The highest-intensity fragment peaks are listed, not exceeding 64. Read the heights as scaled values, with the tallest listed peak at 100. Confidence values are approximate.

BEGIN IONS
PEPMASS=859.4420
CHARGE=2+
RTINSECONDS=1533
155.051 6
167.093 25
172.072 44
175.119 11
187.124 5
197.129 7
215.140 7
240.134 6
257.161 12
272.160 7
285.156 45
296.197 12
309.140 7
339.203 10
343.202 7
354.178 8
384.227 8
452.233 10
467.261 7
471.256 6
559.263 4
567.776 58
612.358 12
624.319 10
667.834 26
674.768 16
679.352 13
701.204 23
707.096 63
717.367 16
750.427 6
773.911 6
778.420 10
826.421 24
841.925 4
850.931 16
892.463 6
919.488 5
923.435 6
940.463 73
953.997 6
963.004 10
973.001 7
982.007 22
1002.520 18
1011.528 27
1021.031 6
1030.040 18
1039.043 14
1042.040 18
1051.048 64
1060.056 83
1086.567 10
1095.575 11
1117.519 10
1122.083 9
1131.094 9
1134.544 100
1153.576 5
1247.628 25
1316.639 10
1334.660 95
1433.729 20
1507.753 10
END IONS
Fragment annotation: b2 at 172.072; y1 at 175.119; a3 at 257.161; b3 at 285.156; b4 at 384.227; b5 at 471.256; y8-17^2+ at 559.263; y8^2+ at 567.776; y9^2+ at 624.319; y10^2+ at 667.834; y5 at 679.352; y11^2+ at 717.367; a7 at 750.427; y12^2+ at 773.911; b7 at 778.420; y6 at 826.421; prec-17^2+ at 850.931; b8 at 892.463; y7-17 at 923.435; y7 at 940.463; y8-17 at 1117.519; y8 at 1134.544; b10 at 1153.576; y9 at 1247.628; y10-18 at 1316.639; y10 at 1334.660; y11 at 1433.729
Proposed peptides: {"GNLVSIH[+57.0215]NFNINYR": 0.90}
Mods: carbamidomethylation on H7 | Explained intensity: 53% | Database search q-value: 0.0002 | Precursor neutral mass: 1716.869 Da

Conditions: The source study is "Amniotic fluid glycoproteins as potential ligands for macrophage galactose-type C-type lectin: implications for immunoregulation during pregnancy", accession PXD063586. Sample: Homo sapiens. Enzyme: trypsin. Instrument: Orbitrap Exploris 480.